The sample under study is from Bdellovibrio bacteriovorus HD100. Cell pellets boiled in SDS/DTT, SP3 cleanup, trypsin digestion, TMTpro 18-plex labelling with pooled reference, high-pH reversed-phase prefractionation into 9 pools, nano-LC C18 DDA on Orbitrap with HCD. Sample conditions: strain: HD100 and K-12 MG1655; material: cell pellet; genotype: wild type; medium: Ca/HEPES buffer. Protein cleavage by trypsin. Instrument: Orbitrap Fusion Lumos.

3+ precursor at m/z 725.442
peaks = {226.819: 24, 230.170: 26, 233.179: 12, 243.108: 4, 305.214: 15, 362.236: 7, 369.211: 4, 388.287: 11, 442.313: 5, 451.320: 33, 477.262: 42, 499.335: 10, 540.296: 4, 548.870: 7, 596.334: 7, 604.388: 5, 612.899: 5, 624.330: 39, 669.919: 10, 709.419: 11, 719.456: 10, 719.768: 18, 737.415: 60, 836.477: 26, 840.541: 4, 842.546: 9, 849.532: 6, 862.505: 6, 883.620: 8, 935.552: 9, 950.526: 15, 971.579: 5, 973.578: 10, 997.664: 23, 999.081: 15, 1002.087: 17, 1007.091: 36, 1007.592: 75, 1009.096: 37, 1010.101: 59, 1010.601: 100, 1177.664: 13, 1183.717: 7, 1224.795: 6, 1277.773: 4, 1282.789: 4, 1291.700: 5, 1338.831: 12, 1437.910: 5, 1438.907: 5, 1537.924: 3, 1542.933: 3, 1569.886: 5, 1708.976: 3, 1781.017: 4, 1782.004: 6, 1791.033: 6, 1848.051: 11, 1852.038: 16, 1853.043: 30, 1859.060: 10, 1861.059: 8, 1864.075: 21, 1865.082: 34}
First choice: [TMTpro]-GDFIVNQVNK[TMTpro]K[TMTpro]
Posterior probability: 0.99
Mods: a TMTpro tag on the N-terminus, a TMTpro tag on K10 and a TMTpro tag on K11
Formula: C80[13C]21H167N19[15N]6O26
Calculated monoisotopic mass: 2173.3041 Da
Explained intensity: 40%
Backbone bonds with an ion: 10 of 10
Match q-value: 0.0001
Protein's organism: Bdellovibrio bacteriovorus
Precursor neutral mass: 2173.304 Da
Residues whose order the peaks leave open: none
Fragment assignments:
mz,ion
451.320,y1
883.620,y2
442.313,y2^2
997.664,y3
499.335,y3^2
548.870,y4^2
1224.795,y5
612.899,y5^2
1338.831,y6
669.919,y6^2
1437.910,y7
719.456,y7^2
849.532,y9^2
362.236,b1
477.262,b2
624.330,b3
737.415,b4
836.477,b5
950.526,b6
1177.664,b8
1291.700,b9
862.505,b10^2
604.388,y5-NH3^2
596.334,a3
709.419,a4
719.768,precursor-NH3^3
305.214,whole tag
1438.907,y7 iso1